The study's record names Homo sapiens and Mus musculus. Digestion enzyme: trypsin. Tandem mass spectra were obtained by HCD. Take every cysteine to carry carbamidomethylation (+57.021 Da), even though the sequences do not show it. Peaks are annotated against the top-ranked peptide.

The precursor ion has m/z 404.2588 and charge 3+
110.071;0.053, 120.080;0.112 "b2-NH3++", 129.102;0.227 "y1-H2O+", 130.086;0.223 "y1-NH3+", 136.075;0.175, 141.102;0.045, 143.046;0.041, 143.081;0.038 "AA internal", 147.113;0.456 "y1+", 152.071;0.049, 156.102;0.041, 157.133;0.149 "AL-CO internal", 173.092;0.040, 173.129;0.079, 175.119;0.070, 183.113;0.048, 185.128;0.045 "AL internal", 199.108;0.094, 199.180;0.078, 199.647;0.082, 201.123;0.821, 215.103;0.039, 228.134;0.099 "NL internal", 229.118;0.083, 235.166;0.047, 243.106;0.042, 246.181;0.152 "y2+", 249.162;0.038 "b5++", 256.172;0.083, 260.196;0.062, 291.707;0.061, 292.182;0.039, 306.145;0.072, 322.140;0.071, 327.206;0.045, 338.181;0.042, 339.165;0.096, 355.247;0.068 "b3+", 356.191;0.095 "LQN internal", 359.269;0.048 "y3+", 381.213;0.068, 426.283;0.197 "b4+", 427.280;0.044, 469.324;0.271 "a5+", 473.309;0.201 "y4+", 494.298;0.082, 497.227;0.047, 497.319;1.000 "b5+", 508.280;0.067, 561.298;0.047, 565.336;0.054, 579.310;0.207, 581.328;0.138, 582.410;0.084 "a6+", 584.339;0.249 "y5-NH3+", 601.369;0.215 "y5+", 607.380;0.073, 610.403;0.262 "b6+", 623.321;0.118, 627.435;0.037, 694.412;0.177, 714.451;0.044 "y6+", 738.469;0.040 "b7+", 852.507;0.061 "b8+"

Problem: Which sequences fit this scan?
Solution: VRVAALQNLVK
Chance of being right: 0.99
Also possible: none close